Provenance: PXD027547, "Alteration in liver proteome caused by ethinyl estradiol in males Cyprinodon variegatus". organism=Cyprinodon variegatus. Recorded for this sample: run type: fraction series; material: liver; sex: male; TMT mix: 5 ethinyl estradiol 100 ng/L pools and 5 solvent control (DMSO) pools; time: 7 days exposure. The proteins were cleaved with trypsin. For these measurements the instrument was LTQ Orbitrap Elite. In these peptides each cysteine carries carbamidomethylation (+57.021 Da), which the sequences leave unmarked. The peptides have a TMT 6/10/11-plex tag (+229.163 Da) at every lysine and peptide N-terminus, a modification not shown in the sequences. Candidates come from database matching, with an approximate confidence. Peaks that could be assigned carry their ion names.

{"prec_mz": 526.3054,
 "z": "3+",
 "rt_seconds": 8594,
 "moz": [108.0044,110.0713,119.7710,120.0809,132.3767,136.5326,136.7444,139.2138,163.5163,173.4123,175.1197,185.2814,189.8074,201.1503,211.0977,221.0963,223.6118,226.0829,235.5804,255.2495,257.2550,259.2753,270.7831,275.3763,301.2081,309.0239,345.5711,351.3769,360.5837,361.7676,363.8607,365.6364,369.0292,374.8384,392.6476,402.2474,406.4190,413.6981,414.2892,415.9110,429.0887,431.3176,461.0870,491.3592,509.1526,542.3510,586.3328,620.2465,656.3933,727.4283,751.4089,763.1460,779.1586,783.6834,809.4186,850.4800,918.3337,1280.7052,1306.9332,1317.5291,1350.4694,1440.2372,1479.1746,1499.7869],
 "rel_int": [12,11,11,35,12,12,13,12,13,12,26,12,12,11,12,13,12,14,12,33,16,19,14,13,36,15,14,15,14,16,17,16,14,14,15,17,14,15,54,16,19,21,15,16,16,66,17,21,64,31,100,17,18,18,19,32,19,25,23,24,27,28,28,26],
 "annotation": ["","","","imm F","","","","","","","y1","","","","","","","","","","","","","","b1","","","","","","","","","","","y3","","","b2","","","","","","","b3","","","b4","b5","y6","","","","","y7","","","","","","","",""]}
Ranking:
#1 ALQNAVTTFLNR (confidence 99%)
Mods: only the fixed ones; Formula: C67[13C]4H118N19[15N]O20; Monoisotopic mass: 1575.8936 Da; Mass error: +0.5 ppm; Backbone bonds with an ion: 8 of 11; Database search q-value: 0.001; Protein: Hepatocyte growth factor-regulated tyrosine kinase substrate (A0A3Q2CNW9); Protein positions: 409-420; Neutral mass: 1575.894 Da; Order taken from the database: T7-F9, L10-N11